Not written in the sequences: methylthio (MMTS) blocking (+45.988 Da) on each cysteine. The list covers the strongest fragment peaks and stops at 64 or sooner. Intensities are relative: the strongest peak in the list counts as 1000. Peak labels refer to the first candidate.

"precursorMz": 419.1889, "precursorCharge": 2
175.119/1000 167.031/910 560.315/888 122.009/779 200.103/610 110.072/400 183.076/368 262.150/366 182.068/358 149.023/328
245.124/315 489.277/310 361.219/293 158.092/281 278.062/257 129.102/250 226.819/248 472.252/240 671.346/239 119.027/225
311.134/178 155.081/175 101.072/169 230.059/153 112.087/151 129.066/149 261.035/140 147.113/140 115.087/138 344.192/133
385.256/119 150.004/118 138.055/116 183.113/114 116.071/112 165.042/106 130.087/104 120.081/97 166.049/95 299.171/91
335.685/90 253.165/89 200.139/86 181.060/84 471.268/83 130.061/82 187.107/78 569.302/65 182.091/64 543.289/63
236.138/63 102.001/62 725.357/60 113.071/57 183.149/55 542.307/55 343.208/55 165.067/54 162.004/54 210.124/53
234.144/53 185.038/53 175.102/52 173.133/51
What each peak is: 175.119 y1+ +R | 262.150 y2+ +S | 361.219 y3+ +V | 489.277 y4+ +Q | 560.315 y5+ +A | 278.062 b2+ +CQ | 158.092 y1-NH3+ | 245.124 y2-NH3+ | 343.208 y3-H2O+ | 344.192 y3-NH3+ | 471.268 y4-H2O+ | 472.252 y4-NH3+ | 236.138 y4-H2O++ | 542.307 y5-H2O+ | 543.289 y5-NH3+ | 671.346 y6-NH3+ | 335.685 y6-H2O++ | 261.035 b2-NH3+ | 122.009 a1+ | 187.107 int VS | 200.103 int QA | 299.171 int AQV | 101.072 imm(Q) | 112.087 imm(R-NH3)
Best match: CQAQVSR
Estimated confidence: secure
Modifications: only the fixed ones | Elemental formula: C31H56N12O11S2 | Calculated monoisotopic mass: 836.3633 Da | Precursor mass error: -0.1 ppm | Explained intensity: 53% | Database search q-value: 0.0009 | Protein's organism: Homo sapiens | Neutral mass: 836.363 Da

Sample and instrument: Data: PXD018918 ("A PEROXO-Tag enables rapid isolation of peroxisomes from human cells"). Organism: Homo sapiens. Sample details: strain: HEK293T; material: whole-cell lysate; extract: none (whole-cell digest); pool: Control-PEROXO and HA-PEROXO cells combined, high pH fractionated. Cleavage enzyme: trypsin. The instrument was Q Exactive HF-X.